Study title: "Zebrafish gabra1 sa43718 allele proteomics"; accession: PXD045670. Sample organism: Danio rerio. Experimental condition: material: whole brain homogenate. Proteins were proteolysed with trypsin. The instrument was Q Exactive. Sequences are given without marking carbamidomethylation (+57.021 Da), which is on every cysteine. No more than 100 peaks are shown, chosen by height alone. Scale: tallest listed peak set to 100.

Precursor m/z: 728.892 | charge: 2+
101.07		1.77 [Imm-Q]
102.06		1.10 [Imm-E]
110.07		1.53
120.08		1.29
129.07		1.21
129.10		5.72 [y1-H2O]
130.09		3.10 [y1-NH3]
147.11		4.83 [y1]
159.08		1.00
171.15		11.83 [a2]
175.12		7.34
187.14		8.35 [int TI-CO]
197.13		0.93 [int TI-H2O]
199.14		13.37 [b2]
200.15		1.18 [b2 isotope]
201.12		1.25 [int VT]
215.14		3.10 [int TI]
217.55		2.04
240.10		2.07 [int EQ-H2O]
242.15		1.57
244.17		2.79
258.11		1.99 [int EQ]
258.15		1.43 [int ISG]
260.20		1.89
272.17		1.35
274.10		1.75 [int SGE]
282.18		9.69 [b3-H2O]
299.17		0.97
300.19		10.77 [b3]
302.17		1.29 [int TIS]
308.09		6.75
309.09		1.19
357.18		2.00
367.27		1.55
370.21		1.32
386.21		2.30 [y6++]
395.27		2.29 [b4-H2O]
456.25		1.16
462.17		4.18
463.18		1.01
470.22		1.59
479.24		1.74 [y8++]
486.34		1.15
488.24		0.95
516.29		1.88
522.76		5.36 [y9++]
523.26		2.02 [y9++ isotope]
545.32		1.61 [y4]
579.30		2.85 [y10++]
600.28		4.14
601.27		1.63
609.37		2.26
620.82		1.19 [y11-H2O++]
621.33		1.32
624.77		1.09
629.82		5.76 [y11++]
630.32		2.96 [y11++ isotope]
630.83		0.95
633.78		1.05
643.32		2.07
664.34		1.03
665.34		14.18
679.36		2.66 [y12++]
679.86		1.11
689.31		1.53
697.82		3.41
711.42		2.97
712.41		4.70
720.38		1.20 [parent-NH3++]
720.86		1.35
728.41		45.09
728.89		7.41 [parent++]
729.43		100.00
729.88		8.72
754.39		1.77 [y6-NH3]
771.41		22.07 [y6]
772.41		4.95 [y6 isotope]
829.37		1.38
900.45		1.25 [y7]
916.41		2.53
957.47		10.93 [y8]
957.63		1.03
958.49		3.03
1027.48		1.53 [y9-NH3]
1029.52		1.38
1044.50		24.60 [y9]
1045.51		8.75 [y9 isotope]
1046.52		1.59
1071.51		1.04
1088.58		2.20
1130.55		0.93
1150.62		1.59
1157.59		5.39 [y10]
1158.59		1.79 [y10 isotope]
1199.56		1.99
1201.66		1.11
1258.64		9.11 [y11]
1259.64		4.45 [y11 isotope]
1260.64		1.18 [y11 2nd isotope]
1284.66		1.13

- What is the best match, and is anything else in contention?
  {"VVTISGEPEQNRK": "99%"}

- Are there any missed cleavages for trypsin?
  Uncut after R12; total 1.